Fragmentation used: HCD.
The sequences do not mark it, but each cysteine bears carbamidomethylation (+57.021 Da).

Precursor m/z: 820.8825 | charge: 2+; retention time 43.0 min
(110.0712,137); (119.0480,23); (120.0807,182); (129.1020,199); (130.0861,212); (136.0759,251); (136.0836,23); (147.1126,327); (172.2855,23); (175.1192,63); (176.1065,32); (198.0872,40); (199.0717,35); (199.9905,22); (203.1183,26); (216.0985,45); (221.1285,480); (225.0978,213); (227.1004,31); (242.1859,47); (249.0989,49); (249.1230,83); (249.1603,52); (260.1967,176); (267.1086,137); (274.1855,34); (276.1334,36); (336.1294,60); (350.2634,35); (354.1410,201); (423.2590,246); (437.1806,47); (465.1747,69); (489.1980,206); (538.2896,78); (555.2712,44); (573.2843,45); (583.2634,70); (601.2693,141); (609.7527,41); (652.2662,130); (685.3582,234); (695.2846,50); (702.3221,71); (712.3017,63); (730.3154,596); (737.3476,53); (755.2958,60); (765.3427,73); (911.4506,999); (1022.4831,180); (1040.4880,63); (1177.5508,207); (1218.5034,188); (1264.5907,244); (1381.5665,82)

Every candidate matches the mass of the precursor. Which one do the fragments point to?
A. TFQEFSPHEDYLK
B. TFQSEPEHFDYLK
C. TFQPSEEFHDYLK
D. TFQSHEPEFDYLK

Option: D; peptide: TFQSHEPEFDYLK.

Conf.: near certain, 99%
Assignments: immonium H at 110.0712, immonium F at 120.0807, y1-H2O at 129.1020, y1-NH3 at 130.0861, immonium Y at 136.0759, y1 at 147.1126, int QS-H2O at 198.0872, int QS at 216.0985, a2 at 221.1285, int SH at 225.0978, int EP at 227.1004, y2-H2O at 242.1859, int HE-H2O at 249.0989, b2 at 249.1230, y2 at 260.1967, int HE at 267.1086, int FQ at 276.1334, int SHE-H2O at 336.1294, int SHE at 354.1410, y3 at 423.2590, int PEFD at 489.1980, y4 at 538.2896, b5-H2O at 583.2634, b5 at 601.2693, b10 2+ at 609.7527, y5 at 685.3582, a6 at 702.3221, b6-H2O at 712.3017, b6 at 730.3154, int PEFDYL at 765.3427, y7 at 911.4506, y8-H2O at 1022.4831, y8 at 1040.4880, y9 at 1177.5508, b10 at 1218.5034, y10 at 1264.5907, b11 at 1381.5665